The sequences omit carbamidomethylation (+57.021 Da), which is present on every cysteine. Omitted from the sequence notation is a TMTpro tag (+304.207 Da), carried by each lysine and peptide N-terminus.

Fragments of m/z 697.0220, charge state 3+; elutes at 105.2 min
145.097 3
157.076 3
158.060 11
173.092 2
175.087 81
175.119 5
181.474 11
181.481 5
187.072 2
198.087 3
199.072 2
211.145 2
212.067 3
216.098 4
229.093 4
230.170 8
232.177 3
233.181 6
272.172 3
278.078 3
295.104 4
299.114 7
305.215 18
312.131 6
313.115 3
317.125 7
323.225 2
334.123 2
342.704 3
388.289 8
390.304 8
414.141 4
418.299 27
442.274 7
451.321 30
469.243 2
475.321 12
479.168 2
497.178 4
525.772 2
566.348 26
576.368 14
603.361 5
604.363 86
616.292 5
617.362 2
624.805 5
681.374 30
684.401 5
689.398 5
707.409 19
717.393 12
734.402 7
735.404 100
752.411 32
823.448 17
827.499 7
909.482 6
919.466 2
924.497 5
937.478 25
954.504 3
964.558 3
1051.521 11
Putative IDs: {"LGEMW[+15.9949]NNTAADDK": "80%", "LGEM[+15.9949]WNNTAADDK": "15%"}
These differ only in where the modification sits.
Observed mass: 2088.044 Da
Assigned peaks (best match): 145.097 TA-CO internal, 173.092 TA internal, 187.072 GE internal, 198.087 NT-H2O internal, 216.098 NT internal, 229.093 NN internal, 305.215 intact tag, 317.125 W[+15.9949]N internal, 334.123 MW[+15.9949] internal, 390.304 a(1), 418.299 b(1), 451.321 y(1), 475.321 b(2), 566.348 y(2), 576.368 a(3), 604.363 b(3), 681.374 y(3), 707.409 a(4), 717.393 b(4)-H2O, 734.402 y(4)-H2O, 735.404 b(4), 752.411 y(4), 823.448 y(5), 909.482 a(5), 919.466 b(5)-H2O, 924.497 y(6), 937.478 b(5), 1051.521 b(6)

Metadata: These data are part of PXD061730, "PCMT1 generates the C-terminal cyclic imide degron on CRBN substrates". The study covers Homo sapiens and Mus musculus. Protein digestion was performed with trypsin. Precursors were fragmented using HCD; instrument: Orbitrap Eclipse.